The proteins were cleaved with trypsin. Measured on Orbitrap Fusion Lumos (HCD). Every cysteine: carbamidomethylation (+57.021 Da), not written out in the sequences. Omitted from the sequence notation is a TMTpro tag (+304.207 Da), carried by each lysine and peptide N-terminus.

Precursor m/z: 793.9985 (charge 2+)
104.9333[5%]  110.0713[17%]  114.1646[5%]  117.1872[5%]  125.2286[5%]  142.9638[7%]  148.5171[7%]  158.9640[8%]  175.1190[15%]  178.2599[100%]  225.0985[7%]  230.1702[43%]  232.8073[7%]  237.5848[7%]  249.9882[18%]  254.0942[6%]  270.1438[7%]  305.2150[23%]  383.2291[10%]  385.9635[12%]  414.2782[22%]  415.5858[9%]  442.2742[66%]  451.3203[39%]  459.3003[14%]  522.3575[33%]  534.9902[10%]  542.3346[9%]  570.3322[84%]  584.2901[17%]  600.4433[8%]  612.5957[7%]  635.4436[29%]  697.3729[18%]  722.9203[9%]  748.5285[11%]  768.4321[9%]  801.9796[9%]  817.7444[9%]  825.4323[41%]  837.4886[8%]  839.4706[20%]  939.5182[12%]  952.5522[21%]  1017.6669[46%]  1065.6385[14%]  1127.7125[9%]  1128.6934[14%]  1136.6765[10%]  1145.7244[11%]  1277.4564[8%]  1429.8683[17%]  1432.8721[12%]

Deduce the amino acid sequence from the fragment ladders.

The precursor has m/z 793.9985 and charge 2+, which gives a neutral mass of 1585.982 Da.

We read the y series from the C-terminus, starting from water plus a proton (19.018):
y1 451.3203: +432.3025 = K(+304.21)
y2 522.3575: +71.0372 = A
y3 635.4436: +113.0861 = L/I
y4 748.5285: +113.0849 = L/I
y(n) 1017.6669: +269.1384 = an unread stretch
y(n) 1145.7244: +128.0575 = Q
What remains between the final y ion and the whole peptide (MH+)? 441.27 = H with the terminal +304.21

Take a proton (1.007) as the start and read the b series from the N-terminus:
b1 442.2742: +441.2669 = H with the terminal +304.21
b2 570.3322: +128.0580 = Q
b4 768.4321: +198.0999 = a mass that would fit P + T
b5 839.4706: +71.0385 = A
b6 952.5522: +113.0816 = L/I
b7 1065.6385: +113.0863 = L/I
b8 1136.6765: +71.0380 = A
Step from the last b ion to MH+ less water: 432.30 = K(+304.21)

That gives HQ<gap 198.0999>ALLAK; these steps do not settle the rest. Read L as L or I.

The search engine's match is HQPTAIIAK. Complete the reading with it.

Gap 198.0999 -> PT (198.100)
Whole peptide: calculated 1585.980 Da, measured 1585.982.

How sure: confident
Assigned peaks: b_2 = 570.3322 | b_1 = 442.2742 | y_7 = 1017.6669 | y_1 = 451.3203 | y_2 = 522.3575 | y_3 = 635.4436 | whole tag = 305.2150 | a_1 = 414.2782 | b_6 = 952.5522 | b_5 = 839.4706 | immonium H = 110.0713 | y_8-NH3 = 1128.6934 | b_7 = 1065.6385 | y_4 = 748.5285 | y_8 = 1145.7244 | b_8 = 1136.6765 | internal PTAI = 383.2291 | b_4 = 768.4321 | a_2 = 542.3346 | y_8-H2O = 1127.7125 | internal PTA = 270.1438